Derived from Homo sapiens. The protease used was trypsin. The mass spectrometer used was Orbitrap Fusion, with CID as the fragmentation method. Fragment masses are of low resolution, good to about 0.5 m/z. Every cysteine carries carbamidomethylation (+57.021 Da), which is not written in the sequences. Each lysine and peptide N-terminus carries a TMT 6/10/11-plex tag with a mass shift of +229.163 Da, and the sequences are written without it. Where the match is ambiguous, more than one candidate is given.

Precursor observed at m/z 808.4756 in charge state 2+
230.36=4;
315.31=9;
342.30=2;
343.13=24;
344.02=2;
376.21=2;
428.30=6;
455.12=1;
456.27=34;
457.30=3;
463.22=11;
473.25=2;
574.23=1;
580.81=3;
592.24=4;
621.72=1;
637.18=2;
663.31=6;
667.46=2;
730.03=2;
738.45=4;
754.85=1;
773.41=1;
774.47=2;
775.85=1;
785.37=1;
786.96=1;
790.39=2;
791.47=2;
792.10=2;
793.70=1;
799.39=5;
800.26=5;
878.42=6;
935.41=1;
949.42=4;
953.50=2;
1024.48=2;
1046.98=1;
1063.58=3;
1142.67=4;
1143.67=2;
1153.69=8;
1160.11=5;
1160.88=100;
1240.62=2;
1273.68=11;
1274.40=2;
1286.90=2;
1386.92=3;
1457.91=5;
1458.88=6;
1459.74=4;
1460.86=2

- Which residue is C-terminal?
  Lysine, i.e. K.

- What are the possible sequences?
  ILPGGSAEQTGK 0.85; alternatively ILPGGSAQETGK 0.10

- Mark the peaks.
  * 315.31 = a1
* 343.13 = b1
* 376.21 = y1
* 428.30 = a2
* 456.27 = b2
* 457.30 = b2 M+1
* 580.81 = y10 2+
* 592.24 = b4-H2O
* 799.39 = p-H2O 2+
* 949.42 = y7
* 1063.58 = y9
* 1142.67 = y10-H2O
* 1160.88 = y10
* 1240.62 = b11
* 1273.68 = y11

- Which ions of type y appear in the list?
  y1, y7, y9, y10 and y11.

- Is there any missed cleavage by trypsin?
  Count: 0.

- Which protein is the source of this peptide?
  Protein piccolo (PCLO, Q9Y6V0), residues 4537 to 4548.